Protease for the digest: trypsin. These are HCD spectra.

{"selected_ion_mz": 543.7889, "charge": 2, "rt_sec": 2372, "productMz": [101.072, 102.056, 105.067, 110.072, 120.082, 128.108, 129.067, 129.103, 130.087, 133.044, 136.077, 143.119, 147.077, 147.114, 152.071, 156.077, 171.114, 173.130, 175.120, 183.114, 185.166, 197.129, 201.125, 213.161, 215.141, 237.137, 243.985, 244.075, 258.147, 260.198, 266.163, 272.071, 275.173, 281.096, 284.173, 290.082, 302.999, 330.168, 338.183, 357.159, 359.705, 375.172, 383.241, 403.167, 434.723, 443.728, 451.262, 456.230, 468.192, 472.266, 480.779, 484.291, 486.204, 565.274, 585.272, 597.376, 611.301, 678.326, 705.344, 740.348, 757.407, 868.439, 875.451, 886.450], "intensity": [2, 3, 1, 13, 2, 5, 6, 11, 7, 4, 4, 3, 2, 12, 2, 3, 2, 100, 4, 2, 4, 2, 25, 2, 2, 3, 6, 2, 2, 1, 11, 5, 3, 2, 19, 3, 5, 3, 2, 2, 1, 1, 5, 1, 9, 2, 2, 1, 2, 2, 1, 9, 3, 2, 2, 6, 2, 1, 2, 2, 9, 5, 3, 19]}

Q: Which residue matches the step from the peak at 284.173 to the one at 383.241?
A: Observed difference: 99.068. Matching residue: valine (V). Residue mass: 99.068.

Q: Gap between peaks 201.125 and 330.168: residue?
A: Here the gap is 129.043, a match for glutamine (Q) with deamidation with its residue mass of 129.043.

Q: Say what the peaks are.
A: 147.114: y(1) +K | 284.173: y(2) +H | 383.241: y(3) +V | 484.291: y(4) +T | 597.376: y(5) +L | 757.407: y(6) +C[Carbamidomethyl] | 886.450: y(7) +Q[Deamidated] | 443.728: y(7) 2+ | 201.125: b(2) +SI | 330.168: b(3) +Q[Deamidated] | 129.103: y(1)-H2O | 130.087: y(1)-NH3 | 266.163: y(2)-H2O | 868.439: y(7)-H2O | 434.723: y(7)-H2O 2+ | 183.114: b(2)-H2O | 585.272: b(5)-H2O | 173.130: a(2) | 197.129: int. LT-H2O | 215.141: int. LT | 237.137: int. VH | 290.082: int. Q[Deamidated]C[Carbamidomethyl] | 338.183: int. TVH | 357.159: int. C[Carbamidomethyl]LT-H2O | 375.172: int. C[Carbamidomethyl]LT | 403.167: int. IQ[Deamidated]C[Carbamidomethyl] | 110.072: H immonium | 133.044: C(cam) immonium

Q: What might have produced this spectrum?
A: SIQ[Deamidated]C[Carbamidomethyl]LTVHK
Match confidence: confident

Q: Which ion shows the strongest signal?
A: m/z 173.130 is a(2): the first 2 residues (SI), charge 1+, minus CO.